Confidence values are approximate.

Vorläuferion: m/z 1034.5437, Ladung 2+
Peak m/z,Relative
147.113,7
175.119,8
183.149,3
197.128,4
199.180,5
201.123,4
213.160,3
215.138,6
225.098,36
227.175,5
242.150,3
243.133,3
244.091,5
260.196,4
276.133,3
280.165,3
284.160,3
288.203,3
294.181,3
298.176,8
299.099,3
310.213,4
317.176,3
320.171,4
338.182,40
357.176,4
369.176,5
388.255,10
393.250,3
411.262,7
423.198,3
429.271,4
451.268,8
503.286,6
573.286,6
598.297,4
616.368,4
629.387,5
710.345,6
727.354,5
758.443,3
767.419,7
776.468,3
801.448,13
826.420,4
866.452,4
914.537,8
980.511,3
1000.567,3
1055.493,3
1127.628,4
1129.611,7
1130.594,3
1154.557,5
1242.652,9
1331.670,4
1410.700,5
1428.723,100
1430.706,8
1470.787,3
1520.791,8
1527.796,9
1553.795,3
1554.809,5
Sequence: SHLIM[Oxidation]EVDNVLGQLDGALK [0.99]
Molecular formula: C89H150N24O30S
Theoretical neutral mass: 2067.0670 Da
Bond coverage: 15 of 18
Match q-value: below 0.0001
Observed mass: 2067.073 Da
Residues whose order the peaks leave open: S1-H2, G12-Q13, G16-A17
Matched peaks:
y1 147.113
b2 225.098
int GAL 242.150
int DGA 244.091
y2 260.196
b3-H2O 320.171
b3 338.182
int QLD 357.176
y4 388.255
b4 451.268
y5 503.286
b5 598.297
y6 616.368
b6 727.354
y8 801.448
b7 826.420
y9 914.537
b9 1055.493
y11 1127.628
b10 1154.557
y12 1242.652
y14 1470.787

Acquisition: The sample was taken from Schistosoma mansoni. Recorded for this sample: material: male head; time: adult, 45 days after mouse infection; sex: male. The protein sample was treated with trypsin for digestion.